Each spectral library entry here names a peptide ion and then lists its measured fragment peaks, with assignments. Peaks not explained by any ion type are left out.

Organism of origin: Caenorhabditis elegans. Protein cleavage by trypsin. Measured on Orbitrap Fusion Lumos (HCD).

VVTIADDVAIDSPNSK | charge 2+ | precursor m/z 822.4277
- mass=129.103, height=9 = y1-H2O
- mass=171.149, height=30 = a2
- mass=187.145, height=30 = int. TI-CO
- mass=199.144, height=32 = b2
- mass=201.123, height=9 = int. VT
- mass=215.139, height=19 = int. TI
- mass=282.183, height=47 = b3-H2O
- mass=300.194, height=39 = b3
- mass=395.268, height=21 = b4-H2O
- mass=445.242, height=45 = y4
- mass=532.276, height=62 = y5
- mass=647.303, height=35 = y6
- mass=760.385, height=28 = y7
- mass=831.427, height=52 = y8
- mass=930.493, height=15 = y9
- mass=1045.519, height=24 = y10
- mass=1160.543, height=61 = y11
- mass=1231.586, height=100 = y12
- mass=1344.655, height=21 = y13
- mass=1445.729, height=28 = y14
Estimated probability: 99%

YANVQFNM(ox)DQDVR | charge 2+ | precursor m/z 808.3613
- mass=136.076, height=59 = immonium Y
- mass=175.119, height=53 = y1
- mass=207.115, height=34 = a2
- mass=235.109, height=45 = b2
- mass=274.189, height=73 = y2
- mass=349.154, height=88 = b3
- mass=632.305, height=47 = y5
- mass=976.455, height=100 = y8-CH4SO
- mass=1040.454, height=81 = y8
Estimated probability: 99%

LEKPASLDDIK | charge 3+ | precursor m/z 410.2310
- mass=129.103, height=92 = y1-H2O
- mass=130.087, height=20 = y1-NH3
- mass=147.113, height=45 = y1
- mass=215.140, height=28 = a2
- mass=238.120, height=5 = int. PAS-H2O
- mass=242.188, height=10 = y2-H2O
- mass=243.135, height=12 = b2
- mass=256.131, height=11 = int. PAS
- mass=260.198, height=82 = y2
- mass=261.161, height=5 = b5-H2O(2+)
- mass=297.195, height=4 = int. KPA
- mass=316.153, height=5 = int. SLD
- mass=344.147, height=13 = int. LDD
- mass=369.215, height=6 = int. PASL
- mass=375.226, height=15 = y3
- mass=384.226, height=8 = int. KPAS
- mass=429.734, height=16 = y8(2+)
- mass=431.181, height=14 = int. SLDD
- mass=472.246, height=4 = y4-H2O
- mass=484.243, height=18 = int. PASLD
- mass=490.254, height=40 = y4
- mass=493.782, height=4 = y9(2+)
- mass=539.322, height=4 = b5
- mass=598.357, height=4 = a6
- mass=599.271, height=49 = int. PASLDD
- mass=603.339, height=17 = y5
- mass=608.344, height=9 = b6-H2O
- mass=626.355, height=11 = b6
- mass=672.359, height=4 = y6-H2O
- mass=690.371, height=30 = y6
- mass=721.429, height=8 = b7-H2O
- mass=761.408, height=20 = y7
- mass=840.448, height=13 = y8-H2O
- mass=858.460, height=100 = y8
Estimated probability: 99%

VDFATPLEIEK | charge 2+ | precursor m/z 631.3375
- mass=120.081, height=53 = immonium F
- mass=129.102, height=13 = y1-H2O
- mass=147.113, height=17 = y1
- mass=187.109, height=25 = a2
- mass=215.103, height=41 = b2
- mass=270.147, height=11 = int. ATP
- mass=276.159, height=8 = y2
- mass=320.162, height=8 = int. FAT
- mass=334.141, height=11 = int. DFA
- mass=340.189, height=30 = int. PLE
- mass=362.173, height=22 = b3
- mass=372.180, height=12 = int. EIE
- mass=389.242, height=17 = y3
- mass=406.236, height=11 = y7-H2O(2+)
- mass=433.207, height=8 = b4
- mass=453.274, height=12 = int. PLEI
- mass=515.286, height=10 = y9-H2O(2+)
- mass=582.315, height=13 = int. PLEIE
- mass=728.422, height=100 = y6
- mass=829.472, height=58 = y7
- mass=882.499, height=8 = y8-H2O
- mass=883.487, height=9 = y8-NH3
- mass=900.507, height=35 = y8
- mass=1047.576, height=31 = y9
- mass=1048.580, height=34 = y9 M+1
- mass=1162.611, height=11 = y10
Estimated probability: 99%

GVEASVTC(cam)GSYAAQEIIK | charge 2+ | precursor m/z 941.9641
- mass=129.103, height=24 = a2
- mass=157.098, height=26 = b2
- mass=286.141, height=28 = b3
- mass=371.193, height=10 = int. QEI
- mass=426.199, height=13 = b5-H2O
- mass=444.215, height=15 = b5
- mass=502.326, height=9 = y4
- mass=630.385, height=15 = y5
- mass=701.414, height=22 = y6
- mass=772.461, height=29 = y7
- mass=935.523, height=14 = y8
- mass=1022.560, height=16 = y9
- mass=1079.576, height=43 = y10
- mass=1239.608, height=55 = y11
- mass=1340.656, height=100 = y12
- mass=1439.719, height=22 = y13
- mass=1526.750, height=19 = y14
- mass=1597.783, height=13 = y15
Estimated probability: 99%